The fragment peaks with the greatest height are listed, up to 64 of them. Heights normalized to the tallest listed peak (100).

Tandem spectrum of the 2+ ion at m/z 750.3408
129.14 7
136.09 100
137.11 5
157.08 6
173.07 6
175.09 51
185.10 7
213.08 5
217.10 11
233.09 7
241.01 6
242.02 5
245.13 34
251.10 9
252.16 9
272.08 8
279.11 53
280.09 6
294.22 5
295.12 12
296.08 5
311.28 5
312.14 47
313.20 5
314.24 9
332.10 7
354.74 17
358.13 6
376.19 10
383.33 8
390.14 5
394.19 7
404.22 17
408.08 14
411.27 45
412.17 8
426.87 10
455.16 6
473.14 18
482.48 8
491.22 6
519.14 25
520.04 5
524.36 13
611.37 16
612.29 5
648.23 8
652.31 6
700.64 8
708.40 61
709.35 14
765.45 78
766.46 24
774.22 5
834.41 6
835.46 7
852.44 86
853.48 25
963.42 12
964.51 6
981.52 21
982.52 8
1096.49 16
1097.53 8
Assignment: [-17.0265]-QEYDESGPSIVHR (very high)
Elemental formula: C64H94N18O24
Calculated monoisotopic mass: 1498.6688 Da
Share of listed intensity explained: 74%
Cleavages seen: 11 of 12
Residues the ladder does not order: Q1-E2
Peak annotations:
136.09  imm Y
157.08  y1-H2O
175.09  y1
213.08  a2
241.01  b2
294.22  y2-H2O
295.12  y2-NH3
312.14  y2
354.74  y6²⁺
376.19  a3
383.33  y7²⁺
394.19  y3-NH3
404.22  b3
411.27  y3
412.17  y3 iso1
426.87  y8²⁺
519.14  b4
520.04  b4 iso1
524.36  y4
611.37  y5
612.29  y5 iso1
648.23  b5
708.40  y6
709.35  y6 iso1
765.45  y7
766.46  y7 iso1
774.22  b7-H2O
834.41  y8-H2O
835.46  y8-NH3
852.44  y8
853.48  y8 iso1
963.42  y9-H2O
981.52  y9
982.52  y9 iso1
1096.49  y10
1097.53  y10 iso1

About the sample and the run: Source organism: Mus musculus. Recorded on Orbitrap Fusion Lumos. The fragment scans are low resolution (about ±0.5 m/z).